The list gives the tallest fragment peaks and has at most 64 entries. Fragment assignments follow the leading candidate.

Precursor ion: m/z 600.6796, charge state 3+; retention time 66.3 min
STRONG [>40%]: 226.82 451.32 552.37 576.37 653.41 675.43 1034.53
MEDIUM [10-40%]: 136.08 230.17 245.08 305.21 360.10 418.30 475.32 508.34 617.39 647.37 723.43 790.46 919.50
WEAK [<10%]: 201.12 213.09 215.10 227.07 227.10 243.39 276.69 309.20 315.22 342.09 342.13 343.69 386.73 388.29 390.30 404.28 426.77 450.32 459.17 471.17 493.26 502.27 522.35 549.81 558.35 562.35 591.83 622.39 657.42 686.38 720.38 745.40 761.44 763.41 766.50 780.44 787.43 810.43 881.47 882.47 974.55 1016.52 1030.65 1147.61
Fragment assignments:
- 201.12: internal TV
- 215.10: internal VD
- 227.07: internal DE-H2O
- 245.08: internal DE
- 276.69: y2++
- 305.21: intact tag
- 342.09: internal DED-H2O
- 360.10: internal DED
- 390.30: a1
- 418.30: b1
- 451.32: y1
- 459.17: internal VDED
- 475.32: b2
- 552.37: y2
- 558.35: b3-H2O
- 576.37: b3
- 653.41: y3
- 657.42: b4-H2O
- 675.43: b4
- 766.50: y4
- 790.46: b5
- 919.50: b6
- 1016.52: b7-H2O
- 1034.53: b7
- 1147.61: b8
Candidate sequences: {"[+304.2071]-IGTVDEDLTTK[+304.2071]": "99%"}
Modified residues: a TMTpro tag on the N-terminus and a TMTpro tag on K11
Molecular formula: C66[13C]14H136N14[15N]4O27
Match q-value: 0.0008
Taxon: Bdellovibrio bacteriovorus
Measured neutral mass: 1799.017 Da
Residues the ladder does not order: none

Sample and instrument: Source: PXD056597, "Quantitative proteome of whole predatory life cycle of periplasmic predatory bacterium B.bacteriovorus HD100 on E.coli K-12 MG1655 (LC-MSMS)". Sampled organism(s): Bdellovibrio bacteriovorus HD100. Protein digestion was performed with trypsin. Acquired on Orbitrap Fusion Lumos.